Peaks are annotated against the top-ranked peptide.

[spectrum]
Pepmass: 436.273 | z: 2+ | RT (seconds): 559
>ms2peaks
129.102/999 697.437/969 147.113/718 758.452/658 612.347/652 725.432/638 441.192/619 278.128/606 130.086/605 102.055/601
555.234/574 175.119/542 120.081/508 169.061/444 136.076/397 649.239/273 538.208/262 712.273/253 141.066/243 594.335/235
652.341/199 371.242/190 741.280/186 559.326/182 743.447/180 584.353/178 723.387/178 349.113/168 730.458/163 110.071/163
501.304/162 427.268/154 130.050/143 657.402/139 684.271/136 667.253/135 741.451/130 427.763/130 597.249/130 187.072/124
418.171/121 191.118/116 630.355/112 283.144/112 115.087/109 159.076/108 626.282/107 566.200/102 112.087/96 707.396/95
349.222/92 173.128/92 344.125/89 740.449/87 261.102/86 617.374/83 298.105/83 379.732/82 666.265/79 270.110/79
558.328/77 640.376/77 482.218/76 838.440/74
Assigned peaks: {"112.087": "immonium R-NH3", "129.102": "y1-H2O+", "130.086": "y1-NH3+", "147.113": "y1+", "371.242": "b3+", "379.732": "y7++", "427.268": "p-H2O++", "427.763": "p-NH3++", "501.304": "y5+", "584.353": "a6+", "594.335": "b6-H2O+", "612.347": "b6+", "640.376": "y6-NH3+", "657.402": "y6+", "697.437": "a7+", "725.432": "b7+", "740.449": "y7-H2O+", "758.452": "y7+"}
Possible identities:
- ITRPGSLK (almost certain)
Molecular formula: C38H70N12O11
Calculated mass: 870.5287 Da
Cleavages seen: 5 of 7
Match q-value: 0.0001
Precursor neutral mass: 870.531 Da
Order not fixed by the main ion series: P4-S6

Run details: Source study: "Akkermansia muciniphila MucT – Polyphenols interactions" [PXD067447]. Sampled organism(s): Akkermansia muciniphila ATCC BAA-835. Experimental condition: strain: MucT (ATCC BAA-835); material: cells; medium: basal medium; treatment: vehicle control; time: 21 h. The protein sample was treated with trypsin for digestion. Instrument = Orbitrap Exploris 480; fragmentation = HCD.